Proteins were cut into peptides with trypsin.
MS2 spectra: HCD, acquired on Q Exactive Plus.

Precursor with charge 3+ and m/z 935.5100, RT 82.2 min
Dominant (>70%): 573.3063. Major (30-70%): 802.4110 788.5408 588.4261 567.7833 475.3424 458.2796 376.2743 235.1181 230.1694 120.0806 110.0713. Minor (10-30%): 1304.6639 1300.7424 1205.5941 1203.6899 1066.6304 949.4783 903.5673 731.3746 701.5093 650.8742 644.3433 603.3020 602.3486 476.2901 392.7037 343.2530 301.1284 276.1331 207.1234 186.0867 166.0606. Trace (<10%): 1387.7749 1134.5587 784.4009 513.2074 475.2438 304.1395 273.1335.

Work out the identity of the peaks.
y1 +K(tmt): 376.2743
y2 +V: 475.3424
y3 +L: 588.4261
y4 +L: 701.5093
y5 +S: 788.5408
y6 +D: 903.5673
y7 +Y: 1066.6304
y8 +H: 1203.6899
y8^2: 602.3486
y9 +P: 1300.7424
y9^2: 650.8742
y10 +S: 1387.7749
b1 +(tmt)-L: 343.2530
b2 +D: 458.2796
b3 +N(deam): 573.3063
b4 +A: 644.3433
b5 +S: 731.3746
b6 +A: 802.4110
b7 +F: 949.4783
b9 +QG: 1134.5587
b10 +A: 1205.5941
b11 +V: 1304.6639
b6-18: 784.4009
int. QG: 186.0867
int. PH-28: 207.1234
int. PH: 235.1181
int. HY-28: 273.1335
int. FQ: 276.1331
int. HY: 301.1284
int. PHYD: 513.2074
immonium H: 110.0713
immonium F: 120.0806
tag ion: 230.1694

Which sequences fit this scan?
- (tmt)-LDN(deam)ASAFQGAVISPHYDSLLVK(tmt): 99%

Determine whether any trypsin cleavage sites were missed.
Zero.

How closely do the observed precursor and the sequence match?
Since the calculated m/z is 935.5127, the error works out to -2.9 ppm.